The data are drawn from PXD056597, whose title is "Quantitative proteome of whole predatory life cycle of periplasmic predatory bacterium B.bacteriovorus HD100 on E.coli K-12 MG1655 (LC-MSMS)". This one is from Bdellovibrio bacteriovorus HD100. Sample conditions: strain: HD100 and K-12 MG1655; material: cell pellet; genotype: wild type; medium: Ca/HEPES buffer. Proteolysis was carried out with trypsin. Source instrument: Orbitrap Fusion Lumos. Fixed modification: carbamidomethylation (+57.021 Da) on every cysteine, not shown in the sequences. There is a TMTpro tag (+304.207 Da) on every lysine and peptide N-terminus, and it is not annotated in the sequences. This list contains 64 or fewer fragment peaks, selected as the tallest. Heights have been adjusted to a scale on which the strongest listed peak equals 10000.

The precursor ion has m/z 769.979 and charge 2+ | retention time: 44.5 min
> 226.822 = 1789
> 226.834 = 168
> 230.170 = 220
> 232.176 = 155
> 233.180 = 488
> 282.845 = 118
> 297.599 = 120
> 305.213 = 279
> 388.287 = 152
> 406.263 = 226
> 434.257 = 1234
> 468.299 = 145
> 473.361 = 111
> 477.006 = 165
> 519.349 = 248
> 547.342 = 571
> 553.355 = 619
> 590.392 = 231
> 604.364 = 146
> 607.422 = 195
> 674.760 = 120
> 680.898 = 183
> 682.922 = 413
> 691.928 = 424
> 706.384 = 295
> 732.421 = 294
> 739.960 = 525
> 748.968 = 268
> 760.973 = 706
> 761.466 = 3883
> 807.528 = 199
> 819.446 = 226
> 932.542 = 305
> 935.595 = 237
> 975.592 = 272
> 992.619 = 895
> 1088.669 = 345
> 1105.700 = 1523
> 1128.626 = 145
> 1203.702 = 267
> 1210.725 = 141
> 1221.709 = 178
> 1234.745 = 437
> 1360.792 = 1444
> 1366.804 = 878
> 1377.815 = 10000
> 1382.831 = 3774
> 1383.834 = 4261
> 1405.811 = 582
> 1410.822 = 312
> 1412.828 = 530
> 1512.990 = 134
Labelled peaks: 607.42 (y2), 807.53 (y4), 935.60 (y5), 468.30 (y5 2+), 992.62 (y6), 1105.70 (y7), 553.36 (y7 2+), 434.26 (b1), 547.34 (b2), 604.36 (b3), 732.42 (b4), 819.45 (b5), 932.54 (b6), 682.92 (b7 2+), 590.39 (y2-NH3), 975.59 (y6-NH3), 1088.67 (y7-NH3), 406.26 (a1), 519.35 (a2), 760.97 (parent-H2O 2+), 761.47 (parent-NH3 2+), 305.21 (tag ion)
Sequence: EIGQSIKR (99%)
Mods: only the fixed ones
Theoretical neutral mass: 1537.9437 Da
Intensity explained: 32%
Bond coverage: 7 of 7
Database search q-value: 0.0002
Measured neutral mass: 1537.943 Da
Order taken from the database: none